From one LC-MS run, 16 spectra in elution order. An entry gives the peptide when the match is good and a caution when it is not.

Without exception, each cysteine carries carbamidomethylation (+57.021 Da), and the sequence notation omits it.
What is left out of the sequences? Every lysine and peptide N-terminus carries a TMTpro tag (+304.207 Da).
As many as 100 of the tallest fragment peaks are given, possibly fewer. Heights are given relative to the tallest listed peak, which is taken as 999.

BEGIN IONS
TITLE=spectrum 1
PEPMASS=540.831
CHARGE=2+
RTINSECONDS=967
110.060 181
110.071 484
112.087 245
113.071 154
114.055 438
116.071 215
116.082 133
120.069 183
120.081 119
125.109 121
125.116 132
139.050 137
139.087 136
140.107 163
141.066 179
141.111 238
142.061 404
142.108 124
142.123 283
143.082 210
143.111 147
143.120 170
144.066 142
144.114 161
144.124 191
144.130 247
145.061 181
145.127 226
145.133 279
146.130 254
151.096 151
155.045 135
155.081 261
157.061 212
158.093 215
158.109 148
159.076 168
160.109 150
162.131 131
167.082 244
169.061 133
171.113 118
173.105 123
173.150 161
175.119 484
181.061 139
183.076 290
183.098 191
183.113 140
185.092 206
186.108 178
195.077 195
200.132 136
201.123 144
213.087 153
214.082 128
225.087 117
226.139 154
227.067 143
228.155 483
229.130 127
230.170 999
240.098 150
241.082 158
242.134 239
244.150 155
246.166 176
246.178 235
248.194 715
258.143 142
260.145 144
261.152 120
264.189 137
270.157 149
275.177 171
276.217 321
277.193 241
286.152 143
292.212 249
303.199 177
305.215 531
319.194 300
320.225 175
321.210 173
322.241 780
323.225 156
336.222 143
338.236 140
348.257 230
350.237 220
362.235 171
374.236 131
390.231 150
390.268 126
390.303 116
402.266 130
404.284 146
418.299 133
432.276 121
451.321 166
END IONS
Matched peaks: no ion series assigned
Plausible peptides: unassigned

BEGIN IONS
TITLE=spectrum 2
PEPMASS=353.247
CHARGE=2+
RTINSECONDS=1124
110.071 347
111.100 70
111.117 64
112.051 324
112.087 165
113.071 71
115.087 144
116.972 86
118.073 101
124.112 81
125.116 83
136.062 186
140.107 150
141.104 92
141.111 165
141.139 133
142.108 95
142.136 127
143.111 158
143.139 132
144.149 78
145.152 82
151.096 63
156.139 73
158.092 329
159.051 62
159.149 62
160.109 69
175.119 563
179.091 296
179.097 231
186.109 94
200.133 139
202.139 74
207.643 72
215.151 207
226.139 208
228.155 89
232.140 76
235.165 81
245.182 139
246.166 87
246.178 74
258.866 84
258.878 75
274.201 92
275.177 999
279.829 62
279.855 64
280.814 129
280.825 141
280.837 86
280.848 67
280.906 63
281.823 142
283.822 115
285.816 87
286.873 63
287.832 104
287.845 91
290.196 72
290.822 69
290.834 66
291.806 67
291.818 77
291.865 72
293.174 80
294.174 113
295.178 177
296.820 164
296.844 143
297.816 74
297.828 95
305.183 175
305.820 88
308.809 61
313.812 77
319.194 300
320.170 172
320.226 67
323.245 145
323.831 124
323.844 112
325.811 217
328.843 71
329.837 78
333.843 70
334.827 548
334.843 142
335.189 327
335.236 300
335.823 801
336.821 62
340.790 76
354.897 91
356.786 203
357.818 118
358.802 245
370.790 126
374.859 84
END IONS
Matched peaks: no ion series assigned
Plausible peptides: unidentified

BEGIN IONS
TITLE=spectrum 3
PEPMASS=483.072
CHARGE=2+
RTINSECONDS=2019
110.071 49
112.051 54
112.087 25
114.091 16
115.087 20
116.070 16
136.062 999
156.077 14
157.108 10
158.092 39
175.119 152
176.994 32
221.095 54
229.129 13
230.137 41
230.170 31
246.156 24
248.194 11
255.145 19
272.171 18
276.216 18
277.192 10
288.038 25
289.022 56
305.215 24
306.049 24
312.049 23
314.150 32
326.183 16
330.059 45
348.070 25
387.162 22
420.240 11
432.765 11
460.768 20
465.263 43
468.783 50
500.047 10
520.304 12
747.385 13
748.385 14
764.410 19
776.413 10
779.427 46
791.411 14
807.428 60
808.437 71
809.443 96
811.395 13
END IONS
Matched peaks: no ion series assigned
Plausible peptides: none found

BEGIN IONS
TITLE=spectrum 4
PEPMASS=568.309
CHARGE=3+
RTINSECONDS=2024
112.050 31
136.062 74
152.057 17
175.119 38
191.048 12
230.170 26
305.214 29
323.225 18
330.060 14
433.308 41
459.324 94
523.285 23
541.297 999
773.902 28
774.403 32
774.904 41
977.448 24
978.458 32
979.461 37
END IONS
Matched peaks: no ion series assigned
Plausible peptides: unknown

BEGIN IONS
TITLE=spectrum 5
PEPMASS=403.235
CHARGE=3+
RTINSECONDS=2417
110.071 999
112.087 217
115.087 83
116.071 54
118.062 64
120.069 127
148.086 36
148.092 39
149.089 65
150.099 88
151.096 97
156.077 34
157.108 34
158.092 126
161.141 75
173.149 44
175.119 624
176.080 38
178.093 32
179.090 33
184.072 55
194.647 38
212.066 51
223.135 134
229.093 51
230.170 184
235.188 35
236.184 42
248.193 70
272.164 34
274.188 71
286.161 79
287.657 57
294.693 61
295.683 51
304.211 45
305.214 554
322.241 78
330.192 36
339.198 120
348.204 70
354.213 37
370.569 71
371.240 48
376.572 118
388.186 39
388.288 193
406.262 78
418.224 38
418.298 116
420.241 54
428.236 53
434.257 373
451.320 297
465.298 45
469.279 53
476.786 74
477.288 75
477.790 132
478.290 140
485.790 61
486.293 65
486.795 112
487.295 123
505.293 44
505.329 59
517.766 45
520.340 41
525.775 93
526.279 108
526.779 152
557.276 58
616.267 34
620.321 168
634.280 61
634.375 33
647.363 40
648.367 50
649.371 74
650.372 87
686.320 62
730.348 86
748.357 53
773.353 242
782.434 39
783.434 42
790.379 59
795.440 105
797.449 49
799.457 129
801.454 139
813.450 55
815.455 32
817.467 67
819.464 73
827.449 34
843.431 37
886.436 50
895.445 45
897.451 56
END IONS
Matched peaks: no ion series assigned
Plausible peptides: no peptide assigned

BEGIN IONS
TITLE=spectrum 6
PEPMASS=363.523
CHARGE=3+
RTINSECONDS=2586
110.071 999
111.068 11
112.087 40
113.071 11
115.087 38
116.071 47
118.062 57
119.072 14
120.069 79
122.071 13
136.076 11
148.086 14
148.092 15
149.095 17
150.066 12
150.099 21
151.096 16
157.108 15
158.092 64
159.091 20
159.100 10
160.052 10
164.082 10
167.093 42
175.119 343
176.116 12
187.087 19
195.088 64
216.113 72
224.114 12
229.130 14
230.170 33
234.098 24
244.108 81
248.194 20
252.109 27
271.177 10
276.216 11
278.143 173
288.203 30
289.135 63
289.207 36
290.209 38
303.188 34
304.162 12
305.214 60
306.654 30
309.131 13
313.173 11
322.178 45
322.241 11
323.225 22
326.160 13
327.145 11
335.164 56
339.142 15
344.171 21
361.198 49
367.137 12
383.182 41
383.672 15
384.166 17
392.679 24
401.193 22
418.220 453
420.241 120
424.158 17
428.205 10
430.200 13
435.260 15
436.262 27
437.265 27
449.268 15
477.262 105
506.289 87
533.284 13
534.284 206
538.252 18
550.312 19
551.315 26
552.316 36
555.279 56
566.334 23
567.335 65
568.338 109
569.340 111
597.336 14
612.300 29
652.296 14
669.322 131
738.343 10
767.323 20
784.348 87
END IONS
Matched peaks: no ion series assigned
Plausible peptides: no peptide assigned

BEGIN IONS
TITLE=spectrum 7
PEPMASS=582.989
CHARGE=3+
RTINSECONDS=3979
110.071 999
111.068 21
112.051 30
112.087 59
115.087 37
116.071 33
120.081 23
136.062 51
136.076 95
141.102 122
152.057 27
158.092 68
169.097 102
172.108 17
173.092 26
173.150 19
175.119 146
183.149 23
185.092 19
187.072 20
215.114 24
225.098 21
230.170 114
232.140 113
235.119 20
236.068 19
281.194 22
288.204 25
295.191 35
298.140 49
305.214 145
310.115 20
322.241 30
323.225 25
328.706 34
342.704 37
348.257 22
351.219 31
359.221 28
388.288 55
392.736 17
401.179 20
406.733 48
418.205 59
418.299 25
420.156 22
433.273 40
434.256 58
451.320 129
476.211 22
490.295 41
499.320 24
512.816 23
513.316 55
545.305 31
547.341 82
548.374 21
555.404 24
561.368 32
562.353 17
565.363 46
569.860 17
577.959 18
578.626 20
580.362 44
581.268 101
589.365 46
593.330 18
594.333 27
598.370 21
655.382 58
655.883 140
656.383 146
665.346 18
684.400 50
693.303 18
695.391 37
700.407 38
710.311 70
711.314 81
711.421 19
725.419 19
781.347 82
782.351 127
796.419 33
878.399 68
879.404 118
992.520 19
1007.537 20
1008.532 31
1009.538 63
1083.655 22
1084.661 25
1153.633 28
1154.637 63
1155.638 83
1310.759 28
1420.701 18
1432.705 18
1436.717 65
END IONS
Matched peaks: no ion series assigned
Plausible peptides: no confident match

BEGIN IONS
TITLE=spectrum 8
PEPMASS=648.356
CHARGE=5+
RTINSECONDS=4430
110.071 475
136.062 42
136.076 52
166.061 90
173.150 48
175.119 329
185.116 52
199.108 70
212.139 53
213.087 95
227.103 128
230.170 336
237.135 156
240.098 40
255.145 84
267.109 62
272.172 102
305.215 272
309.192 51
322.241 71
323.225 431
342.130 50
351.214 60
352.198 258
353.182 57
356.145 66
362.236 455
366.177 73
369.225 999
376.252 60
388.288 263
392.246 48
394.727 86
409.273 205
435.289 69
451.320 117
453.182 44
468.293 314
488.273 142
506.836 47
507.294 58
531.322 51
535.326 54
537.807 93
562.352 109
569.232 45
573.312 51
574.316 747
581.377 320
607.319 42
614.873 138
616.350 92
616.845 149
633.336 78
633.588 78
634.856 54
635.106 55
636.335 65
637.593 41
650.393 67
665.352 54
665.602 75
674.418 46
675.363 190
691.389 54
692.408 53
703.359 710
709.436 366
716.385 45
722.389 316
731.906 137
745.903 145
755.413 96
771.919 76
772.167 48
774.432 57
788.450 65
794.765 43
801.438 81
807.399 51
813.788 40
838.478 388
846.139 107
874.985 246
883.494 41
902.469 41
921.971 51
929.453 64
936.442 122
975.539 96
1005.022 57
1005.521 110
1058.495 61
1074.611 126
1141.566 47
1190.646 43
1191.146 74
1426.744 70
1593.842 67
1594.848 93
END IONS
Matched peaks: no ion series assigned
Plausible peptides: unknown

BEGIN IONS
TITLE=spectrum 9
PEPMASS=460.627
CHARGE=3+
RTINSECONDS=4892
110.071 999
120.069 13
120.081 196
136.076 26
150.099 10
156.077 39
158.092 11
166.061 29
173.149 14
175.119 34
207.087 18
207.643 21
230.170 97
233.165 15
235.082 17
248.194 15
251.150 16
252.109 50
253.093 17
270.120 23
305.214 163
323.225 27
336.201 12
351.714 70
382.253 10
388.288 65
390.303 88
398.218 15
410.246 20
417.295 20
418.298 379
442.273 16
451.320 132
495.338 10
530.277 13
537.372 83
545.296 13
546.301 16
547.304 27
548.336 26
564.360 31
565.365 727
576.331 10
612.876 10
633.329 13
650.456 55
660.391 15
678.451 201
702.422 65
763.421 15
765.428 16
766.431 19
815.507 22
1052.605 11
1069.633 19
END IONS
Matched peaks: no ion series assigned
Plausible peptides: none found

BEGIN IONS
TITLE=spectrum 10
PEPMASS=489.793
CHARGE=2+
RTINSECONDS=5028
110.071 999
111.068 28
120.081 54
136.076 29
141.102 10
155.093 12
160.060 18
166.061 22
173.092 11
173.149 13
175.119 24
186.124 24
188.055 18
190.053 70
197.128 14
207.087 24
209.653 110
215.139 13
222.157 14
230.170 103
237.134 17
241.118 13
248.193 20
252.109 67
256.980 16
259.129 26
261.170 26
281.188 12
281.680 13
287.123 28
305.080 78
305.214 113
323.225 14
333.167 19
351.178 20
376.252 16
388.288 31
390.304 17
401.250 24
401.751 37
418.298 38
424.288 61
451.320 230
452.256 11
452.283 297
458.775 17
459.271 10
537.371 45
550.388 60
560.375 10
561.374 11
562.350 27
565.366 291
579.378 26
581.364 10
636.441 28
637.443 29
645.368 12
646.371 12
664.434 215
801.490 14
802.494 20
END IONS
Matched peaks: no ion series assigned
Plausible peptides: no reliable match

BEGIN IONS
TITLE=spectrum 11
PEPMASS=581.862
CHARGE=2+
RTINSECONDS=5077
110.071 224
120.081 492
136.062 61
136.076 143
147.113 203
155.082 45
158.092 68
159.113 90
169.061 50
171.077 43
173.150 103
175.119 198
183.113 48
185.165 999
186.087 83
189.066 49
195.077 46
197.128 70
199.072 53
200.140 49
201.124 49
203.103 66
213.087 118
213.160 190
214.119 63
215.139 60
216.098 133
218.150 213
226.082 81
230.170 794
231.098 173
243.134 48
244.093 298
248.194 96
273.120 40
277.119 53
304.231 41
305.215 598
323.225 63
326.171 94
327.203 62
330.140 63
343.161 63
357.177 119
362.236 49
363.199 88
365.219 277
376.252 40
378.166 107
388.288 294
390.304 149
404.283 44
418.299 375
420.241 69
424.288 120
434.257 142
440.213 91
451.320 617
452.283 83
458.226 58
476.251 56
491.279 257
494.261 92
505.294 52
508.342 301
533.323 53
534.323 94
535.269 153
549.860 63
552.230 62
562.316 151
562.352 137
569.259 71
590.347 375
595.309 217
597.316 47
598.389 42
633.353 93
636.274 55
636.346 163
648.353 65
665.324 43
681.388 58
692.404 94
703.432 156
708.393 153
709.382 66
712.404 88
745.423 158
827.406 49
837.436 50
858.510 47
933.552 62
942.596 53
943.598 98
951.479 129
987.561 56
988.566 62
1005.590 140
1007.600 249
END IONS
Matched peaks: no ion series assigned
Plausible peptides: unidentified

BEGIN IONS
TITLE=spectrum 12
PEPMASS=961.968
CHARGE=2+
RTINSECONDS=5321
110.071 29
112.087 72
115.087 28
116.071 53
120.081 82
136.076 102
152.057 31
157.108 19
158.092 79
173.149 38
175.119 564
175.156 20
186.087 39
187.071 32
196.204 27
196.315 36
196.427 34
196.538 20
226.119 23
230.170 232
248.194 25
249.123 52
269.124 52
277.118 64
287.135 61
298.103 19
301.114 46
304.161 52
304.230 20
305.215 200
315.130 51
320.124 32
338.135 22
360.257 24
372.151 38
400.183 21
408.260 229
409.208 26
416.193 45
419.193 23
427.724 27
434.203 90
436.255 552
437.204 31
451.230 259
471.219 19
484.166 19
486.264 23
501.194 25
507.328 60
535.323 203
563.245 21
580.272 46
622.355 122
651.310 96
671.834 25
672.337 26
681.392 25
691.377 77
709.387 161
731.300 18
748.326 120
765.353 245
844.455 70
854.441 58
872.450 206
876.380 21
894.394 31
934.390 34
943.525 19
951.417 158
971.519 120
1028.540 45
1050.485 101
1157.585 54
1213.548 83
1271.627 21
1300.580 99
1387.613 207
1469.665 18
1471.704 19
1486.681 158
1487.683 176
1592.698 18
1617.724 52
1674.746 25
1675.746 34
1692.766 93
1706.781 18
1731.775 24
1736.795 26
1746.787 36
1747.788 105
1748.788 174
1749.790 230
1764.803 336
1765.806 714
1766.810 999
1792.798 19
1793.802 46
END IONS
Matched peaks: no ion series assigned
Plausible peptides: unknown

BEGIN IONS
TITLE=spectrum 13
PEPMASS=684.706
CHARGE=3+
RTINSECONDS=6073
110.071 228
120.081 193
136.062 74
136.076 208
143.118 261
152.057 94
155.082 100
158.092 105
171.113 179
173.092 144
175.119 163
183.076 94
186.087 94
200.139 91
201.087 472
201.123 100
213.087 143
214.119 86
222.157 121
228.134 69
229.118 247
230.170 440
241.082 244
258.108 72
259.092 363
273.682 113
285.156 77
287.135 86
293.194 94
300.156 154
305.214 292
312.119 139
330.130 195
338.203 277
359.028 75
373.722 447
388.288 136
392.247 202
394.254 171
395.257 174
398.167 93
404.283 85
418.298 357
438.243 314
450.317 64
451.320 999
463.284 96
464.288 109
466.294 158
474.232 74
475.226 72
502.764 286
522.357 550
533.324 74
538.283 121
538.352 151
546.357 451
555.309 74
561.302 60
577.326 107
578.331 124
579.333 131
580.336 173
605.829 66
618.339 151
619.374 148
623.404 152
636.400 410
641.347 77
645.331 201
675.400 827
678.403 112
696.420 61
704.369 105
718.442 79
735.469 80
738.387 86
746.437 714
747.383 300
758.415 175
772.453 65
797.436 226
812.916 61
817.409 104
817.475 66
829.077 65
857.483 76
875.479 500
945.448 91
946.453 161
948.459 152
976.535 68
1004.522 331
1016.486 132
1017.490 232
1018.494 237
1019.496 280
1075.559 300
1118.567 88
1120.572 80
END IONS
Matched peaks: no ion series assigned
Plausible peptides: unknown

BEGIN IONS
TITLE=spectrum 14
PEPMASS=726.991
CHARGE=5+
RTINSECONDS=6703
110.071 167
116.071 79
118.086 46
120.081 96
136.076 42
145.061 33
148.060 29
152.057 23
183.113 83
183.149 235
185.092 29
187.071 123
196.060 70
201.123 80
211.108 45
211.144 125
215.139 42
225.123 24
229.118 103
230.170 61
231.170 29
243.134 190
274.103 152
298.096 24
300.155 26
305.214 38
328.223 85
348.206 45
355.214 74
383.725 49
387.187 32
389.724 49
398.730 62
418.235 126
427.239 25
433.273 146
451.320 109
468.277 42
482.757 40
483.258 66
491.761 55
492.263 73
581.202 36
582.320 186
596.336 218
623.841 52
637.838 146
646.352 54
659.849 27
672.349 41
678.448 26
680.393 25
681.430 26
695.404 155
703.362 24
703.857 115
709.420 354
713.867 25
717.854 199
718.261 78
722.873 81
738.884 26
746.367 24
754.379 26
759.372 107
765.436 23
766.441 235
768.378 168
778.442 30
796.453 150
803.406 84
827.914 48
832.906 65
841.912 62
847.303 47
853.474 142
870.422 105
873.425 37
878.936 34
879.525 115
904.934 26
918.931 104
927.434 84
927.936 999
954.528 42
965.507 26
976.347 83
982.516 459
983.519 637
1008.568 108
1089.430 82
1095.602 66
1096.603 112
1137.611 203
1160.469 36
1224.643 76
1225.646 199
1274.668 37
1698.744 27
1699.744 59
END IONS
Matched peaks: no ion series assigned
Plausible peptides: unassigned

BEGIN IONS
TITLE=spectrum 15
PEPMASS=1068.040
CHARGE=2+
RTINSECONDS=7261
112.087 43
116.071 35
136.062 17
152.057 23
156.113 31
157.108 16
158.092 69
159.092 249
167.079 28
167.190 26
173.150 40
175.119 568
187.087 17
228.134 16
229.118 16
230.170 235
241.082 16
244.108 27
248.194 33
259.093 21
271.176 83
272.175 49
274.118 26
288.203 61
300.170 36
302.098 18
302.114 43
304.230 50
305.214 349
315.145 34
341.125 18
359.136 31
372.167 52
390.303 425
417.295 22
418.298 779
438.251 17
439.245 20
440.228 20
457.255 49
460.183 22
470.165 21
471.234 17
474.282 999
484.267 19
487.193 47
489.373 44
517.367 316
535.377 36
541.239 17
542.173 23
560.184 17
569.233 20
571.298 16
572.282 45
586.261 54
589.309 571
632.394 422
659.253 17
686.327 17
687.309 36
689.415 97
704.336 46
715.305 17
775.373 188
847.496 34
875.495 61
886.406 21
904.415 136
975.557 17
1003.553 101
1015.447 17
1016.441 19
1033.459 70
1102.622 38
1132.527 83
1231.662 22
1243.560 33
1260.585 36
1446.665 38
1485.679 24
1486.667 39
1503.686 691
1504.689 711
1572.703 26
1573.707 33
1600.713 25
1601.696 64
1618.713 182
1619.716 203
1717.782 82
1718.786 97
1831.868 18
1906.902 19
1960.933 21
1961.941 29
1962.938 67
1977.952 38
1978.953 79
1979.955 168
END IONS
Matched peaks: no ion series assigned
Plausible peptides: unidentified

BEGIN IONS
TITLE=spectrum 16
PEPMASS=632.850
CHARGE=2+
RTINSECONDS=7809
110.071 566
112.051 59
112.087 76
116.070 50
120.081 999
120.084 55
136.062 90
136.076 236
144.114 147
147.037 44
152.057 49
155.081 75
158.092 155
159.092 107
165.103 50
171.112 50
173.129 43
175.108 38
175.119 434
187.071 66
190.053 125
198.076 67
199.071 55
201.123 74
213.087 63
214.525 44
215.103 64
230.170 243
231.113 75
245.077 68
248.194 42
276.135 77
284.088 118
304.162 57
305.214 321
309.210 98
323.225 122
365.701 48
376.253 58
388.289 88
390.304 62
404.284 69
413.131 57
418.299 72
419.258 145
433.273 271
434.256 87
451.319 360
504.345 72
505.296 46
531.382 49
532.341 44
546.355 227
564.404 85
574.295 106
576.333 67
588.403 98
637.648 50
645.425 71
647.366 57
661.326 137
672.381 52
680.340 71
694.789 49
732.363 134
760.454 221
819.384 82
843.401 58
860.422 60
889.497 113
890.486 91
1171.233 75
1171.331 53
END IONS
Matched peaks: no ion series assigned
Plausible peptides: unknown

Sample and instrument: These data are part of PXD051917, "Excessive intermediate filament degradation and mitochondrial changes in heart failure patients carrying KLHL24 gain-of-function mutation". Sample organism: Homo sapiens. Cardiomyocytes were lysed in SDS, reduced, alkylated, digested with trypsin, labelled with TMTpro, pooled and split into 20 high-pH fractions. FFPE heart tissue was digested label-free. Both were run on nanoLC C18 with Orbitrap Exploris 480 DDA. Protease: trypsin. Fragment spectra were generated by HCD and measured on Orbitrap Exploris 480.